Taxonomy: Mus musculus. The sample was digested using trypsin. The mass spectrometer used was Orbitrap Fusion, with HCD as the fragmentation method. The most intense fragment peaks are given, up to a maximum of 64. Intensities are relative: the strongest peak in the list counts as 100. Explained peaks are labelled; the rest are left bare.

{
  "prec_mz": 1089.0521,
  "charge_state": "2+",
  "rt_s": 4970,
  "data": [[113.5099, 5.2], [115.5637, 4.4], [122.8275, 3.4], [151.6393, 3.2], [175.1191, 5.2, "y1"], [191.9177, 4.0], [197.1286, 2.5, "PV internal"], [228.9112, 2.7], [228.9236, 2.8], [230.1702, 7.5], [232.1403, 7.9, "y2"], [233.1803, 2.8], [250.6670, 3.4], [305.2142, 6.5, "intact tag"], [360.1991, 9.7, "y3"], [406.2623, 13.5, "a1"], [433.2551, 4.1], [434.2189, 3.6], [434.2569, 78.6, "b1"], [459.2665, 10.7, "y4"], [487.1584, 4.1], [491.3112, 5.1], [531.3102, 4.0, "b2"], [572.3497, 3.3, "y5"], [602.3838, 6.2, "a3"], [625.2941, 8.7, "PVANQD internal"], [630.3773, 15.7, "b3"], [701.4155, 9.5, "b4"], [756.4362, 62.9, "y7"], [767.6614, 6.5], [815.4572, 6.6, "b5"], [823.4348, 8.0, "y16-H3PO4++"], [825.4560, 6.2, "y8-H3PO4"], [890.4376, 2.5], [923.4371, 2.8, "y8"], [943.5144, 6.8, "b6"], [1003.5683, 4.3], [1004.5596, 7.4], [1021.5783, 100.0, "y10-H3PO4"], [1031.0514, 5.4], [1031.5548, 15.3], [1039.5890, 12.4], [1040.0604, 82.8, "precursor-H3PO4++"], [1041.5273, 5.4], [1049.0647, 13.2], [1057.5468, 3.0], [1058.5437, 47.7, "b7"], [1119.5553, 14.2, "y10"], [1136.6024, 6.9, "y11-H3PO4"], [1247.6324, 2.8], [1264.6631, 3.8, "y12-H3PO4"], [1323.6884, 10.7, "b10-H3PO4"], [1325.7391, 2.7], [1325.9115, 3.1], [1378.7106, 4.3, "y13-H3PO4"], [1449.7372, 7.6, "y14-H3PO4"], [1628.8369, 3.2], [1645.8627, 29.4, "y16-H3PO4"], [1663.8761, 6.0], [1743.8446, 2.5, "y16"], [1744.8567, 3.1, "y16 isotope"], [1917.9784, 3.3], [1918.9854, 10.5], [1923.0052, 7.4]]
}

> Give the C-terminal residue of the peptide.
Arginine, written R.

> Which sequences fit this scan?
1) [TMTpro]-EPVANQDPVS[Phospho]PSLVQGR (confidence 99%)